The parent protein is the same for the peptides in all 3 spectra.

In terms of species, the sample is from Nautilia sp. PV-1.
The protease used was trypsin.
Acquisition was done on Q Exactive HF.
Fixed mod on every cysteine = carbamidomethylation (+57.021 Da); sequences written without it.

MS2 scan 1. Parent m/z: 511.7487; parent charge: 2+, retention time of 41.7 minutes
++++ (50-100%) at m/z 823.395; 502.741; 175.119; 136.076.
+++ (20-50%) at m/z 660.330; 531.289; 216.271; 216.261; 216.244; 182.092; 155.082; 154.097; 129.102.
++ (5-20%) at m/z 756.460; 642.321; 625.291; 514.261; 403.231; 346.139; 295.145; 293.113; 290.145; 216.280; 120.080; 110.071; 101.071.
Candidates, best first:
1) QAYEQLDR | near certain
Fragment assignments:
- 101.071: a1
- 136.076: Y immonium
- 175.119: y1
- 182.092: b2-H2O
- 290.145: y2
- 293.113: internal YE
- 346.139: b3-NH3
- 403.231: y3
- 502.741: parent-H2O²⁺
- 514.261: y4-NH3
- 531.289: y4
- 642.321: y5-H2O
- 660.330: y5
- 823.395: y6

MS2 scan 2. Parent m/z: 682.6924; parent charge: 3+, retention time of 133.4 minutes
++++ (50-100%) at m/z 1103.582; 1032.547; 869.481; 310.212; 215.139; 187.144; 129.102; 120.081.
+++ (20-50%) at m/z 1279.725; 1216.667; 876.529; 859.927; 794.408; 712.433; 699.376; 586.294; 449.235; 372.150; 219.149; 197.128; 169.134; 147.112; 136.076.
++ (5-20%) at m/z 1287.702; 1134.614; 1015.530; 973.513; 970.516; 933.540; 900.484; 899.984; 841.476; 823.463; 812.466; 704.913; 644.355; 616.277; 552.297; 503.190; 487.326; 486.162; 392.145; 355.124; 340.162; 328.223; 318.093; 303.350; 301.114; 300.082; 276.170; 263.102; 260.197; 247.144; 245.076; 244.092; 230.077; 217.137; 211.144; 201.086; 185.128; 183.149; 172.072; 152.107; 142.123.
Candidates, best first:
1) LTLMGNEAIAYGLLHSNTK | near certain
Fragment assignments:
- 129.102: y1-H2O
- 136.076: Y immonium
- 147.112: y1
- 172.072: internal GN
- 185.128: internal AI
- 187.144: a2
- 197.128: b2-H2O
- 201.086: internal EA
- 215.139: b2
- 244.092: internal NE
- 301.114: internal GNE
- 310.212: b3-H2O
- 328.223: b3
- 372.150: internal GNEA
- 449.235: y4
- 552.297: y10²⁺
- 586.294: y5
- 644.355: y12²⁺
- 699.376: y6
- 794.408: y15²⁺
- 812.466: y7
- 859.927: y16²⁺
- 869.481: y8
- 1032.547: y9
- 1103.582: y10
- 1216.667: y11
- 1287.702: y12

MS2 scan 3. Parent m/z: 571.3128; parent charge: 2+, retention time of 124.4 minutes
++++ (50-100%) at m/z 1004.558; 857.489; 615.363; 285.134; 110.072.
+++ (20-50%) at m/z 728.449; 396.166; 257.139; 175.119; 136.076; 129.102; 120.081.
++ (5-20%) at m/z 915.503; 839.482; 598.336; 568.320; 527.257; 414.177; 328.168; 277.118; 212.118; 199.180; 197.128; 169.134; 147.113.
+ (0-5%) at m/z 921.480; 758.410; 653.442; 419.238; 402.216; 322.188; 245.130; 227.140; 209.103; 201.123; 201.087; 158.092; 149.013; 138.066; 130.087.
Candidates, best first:
1) HFEIPVMLR | near certain
Fragment assignments:
- 110.072: H immonium
- 120.081: F immonium
- 158.092: y1-NH3
- 169.134: internal PV-CO
- 175.119: y1
- 197.128: internal PV
- 245.130: internal ML
- 257.139: a2
- 277.118: internal FE
- 285.134: b2
- 328.168: internal PVM
- 396.166: b3-H2O
- 402.216: y3-NH3
- 414.177: b3
- 527.257: b4
- 598.336: y5-NH3
- 615.363: y5
- 728.449: y6
- 839.482: y7-H2O
- 857.489: y7
- 1004.558: y8

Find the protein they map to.
Indolepyruvate oxidoreductase subunit IorA (NAMH_0992, B9L9T4, Nautilia profundicola).

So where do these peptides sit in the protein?
LTLMGNEAIAYGLLHSNTK (3-21), HFEIPVMLR (152-160), QAYEQLDR (205-212).

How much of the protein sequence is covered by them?
They cover 36 of 600 residues (6%).